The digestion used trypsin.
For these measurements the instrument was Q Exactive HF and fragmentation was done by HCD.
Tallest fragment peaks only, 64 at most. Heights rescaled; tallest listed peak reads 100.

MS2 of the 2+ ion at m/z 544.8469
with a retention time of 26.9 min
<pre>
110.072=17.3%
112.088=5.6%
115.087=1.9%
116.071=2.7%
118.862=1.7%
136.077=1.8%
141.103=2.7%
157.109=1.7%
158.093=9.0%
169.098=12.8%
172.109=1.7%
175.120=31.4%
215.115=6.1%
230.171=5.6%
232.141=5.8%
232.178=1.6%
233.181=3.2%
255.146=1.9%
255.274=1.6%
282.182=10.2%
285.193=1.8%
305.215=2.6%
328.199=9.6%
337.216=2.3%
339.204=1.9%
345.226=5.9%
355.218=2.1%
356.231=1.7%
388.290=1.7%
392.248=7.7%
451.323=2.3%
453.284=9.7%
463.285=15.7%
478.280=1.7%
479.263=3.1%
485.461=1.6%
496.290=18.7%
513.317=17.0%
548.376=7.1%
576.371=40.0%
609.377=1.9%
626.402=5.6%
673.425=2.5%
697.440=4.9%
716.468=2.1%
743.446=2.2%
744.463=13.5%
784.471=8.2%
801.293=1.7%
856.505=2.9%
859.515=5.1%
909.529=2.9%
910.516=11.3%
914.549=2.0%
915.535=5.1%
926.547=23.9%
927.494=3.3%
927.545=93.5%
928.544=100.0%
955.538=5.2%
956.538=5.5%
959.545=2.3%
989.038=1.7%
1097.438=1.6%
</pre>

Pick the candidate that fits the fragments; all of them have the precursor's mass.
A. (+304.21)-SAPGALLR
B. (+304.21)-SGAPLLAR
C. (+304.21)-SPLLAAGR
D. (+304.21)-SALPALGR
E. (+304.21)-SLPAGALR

Answer: D, (+304.21)-SALPALGR.

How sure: almost certain
Assigned peaks: imm R-17 = 112.088, y1-18 = 157.109, y1-17 = 158.093, y1 = 175.120, y2-17 = 215.115, y2 = 232.141, int. ALP = 282.182, whole tag = 305.215, y3-17 = 328.199, int. PALG = 339.204, y3 = 345.226, b1 = 392.248, b2 = 463.285, y5-17 = 496.290, y5 = 513.317, a3 = 548.376, b3 = 576.371, y6-17 = 609.377, y6 = 626.402, b4 = 673.425, y7 = 697.440, a5 = 716.468, b5 = 744.463